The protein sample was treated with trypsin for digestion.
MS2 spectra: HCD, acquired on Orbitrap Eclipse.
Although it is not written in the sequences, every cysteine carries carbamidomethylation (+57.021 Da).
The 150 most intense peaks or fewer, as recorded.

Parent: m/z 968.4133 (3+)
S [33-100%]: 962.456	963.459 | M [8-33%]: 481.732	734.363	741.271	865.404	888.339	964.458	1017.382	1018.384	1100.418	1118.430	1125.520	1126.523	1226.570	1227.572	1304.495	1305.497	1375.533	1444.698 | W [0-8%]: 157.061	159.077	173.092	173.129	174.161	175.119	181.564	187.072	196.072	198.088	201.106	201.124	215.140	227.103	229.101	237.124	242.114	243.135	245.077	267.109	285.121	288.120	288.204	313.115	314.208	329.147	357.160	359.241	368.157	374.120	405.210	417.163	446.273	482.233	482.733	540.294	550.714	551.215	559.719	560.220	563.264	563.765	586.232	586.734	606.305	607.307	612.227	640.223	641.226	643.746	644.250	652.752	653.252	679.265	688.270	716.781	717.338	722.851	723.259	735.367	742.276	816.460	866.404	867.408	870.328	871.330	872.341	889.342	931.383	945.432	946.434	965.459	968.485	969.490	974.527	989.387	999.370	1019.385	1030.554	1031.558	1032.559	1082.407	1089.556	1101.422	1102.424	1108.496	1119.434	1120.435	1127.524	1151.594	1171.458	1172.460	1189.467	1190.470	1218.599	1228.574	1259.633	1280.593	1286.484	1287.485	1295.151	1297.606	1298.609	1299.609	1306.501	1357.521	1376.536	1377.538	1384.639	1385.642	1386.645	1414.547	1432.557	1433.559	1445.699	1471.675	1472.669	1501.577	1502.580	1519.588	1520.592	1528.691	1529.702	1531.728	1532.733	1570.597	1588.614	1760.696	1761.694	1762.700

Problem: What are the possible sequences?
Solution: (ac)-SDEEHTFETADAGSSATYPMQCSALR
Probability: 0.99

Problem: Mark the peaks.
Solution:
175.119 y1
288.204 y2
359.241 y3
446.273 y4
606.305 y5
734.363 y6
865.404 y7
962.456 y8
481.732 y8 2+
1125.520 y9
563.264 y9 2+
1226.570 y10
1297.606 y11
1384.639 y12
1471.675 y13
1528.691 y14
245.077 b2
374.120 b3
640.223 b5
741.271 b6
888.339 b7
1017.382 b8
1118.430 b9
559.719 b9 2+
1189.467 b10
1304.495 b11
652.752 b11 2+
1375.533 b12
688.270 b12 2+
1432.557 b13
716.781 b13 2+
1519.588 b14
717.338 y6-NH3
945.432 y8-NH3
1108.496 y9-NH3
723.259 b6-H2O
870.328 b7-H2O
999.370 b8-H2O
1100.418 b9-H2O
550.714 b9-H2O 2+
1171.458 b10-H2O
586.232 b10-H2O 2+
1286.484 b11-H2O
643.746 b11-H2O 2+
1357.521 b12-H2O
679.265 b12-H2O 2+
1414.547 b13-H2O
1501.577 b14-H2O
1588.614 b15-H2O
1760.696 b17-H2O
612.227 a5
989.387 a8
159.077 int SA
173.092 int TA
187.072 int AD
201.106 int PM-CO
229.101 int PM
267.109 int EH
288.120 int TAD
357.160 int PMQ
368.157 int EHT
417.163 int ETAD
482.233 y8 2+ isotope
482.733 y8 2+ 2nd isotope
551.215 b9-H2O 2+ isotope
560.220 b9 2+ isotope
563.765 y9 2+ isotope
586.734 b10-H2O 2+ isotope
607.307 y5 isotope
641.226 b5 isotope
644.250 b11-H2O 2+ isotope
653.252 b11 2+ isotope
735.367 y6 isotope
742.276 b6 isotope
866.404 y7 isotope
867.408 y7 2nd isotope
871.330 b7-H2O isotope
872.341 b7-H2O 2nd isotope
889.342 b7 isotope
946.434 y8-NH3 isotope
963.459 y8 isotope
964.458 y8 2nd isotope
965.459 y8 3rd isotope
1018.384 b8 isotope
1019.385 b8 2nd isotope
1101.422 b9-H2O isotope
1102.424 b9-H2O 2nd isotope
1119.434 b9 isotope
1120.435 b9 2nd isotope
1126.523 y9 isotope
1127.524 y9 2nd isotope
1172.460 b10-H2O isotope
1190.470 b10 isotope
1227.572 y10 isotope
1228.574 y10 2nd isotope
1287.485 b11-H2O isotope
1298.609 y11 isotope
1299.609 y11 2nd isotope
1305.497 b11 isotope
1306.501 b11 2nd isotope
1376.536 b12 isotope
1377.538 b12 2nd isotope
1385.642 y12 isotope
1386.645 y12 2nd isotope
1433.559 b13 isotope
1472.669 y13 isotope
1502.580 b14-H2O isotope
1520.592 b14 isotope
1529.702 y14 isotope
1761.694 b17-H2O isotope
1762.700 b17-H2O 2nd isotope
Likely co-fragmented peptide: ELYSPEEDSAAQLVTER, charge 2, m/z 968.97; its peaks: b2 243.135, y3 405.210, y7 816.460, y9 974.527, y10 1089.556, y11 1218.599, y13 1444.698, y14 1531.728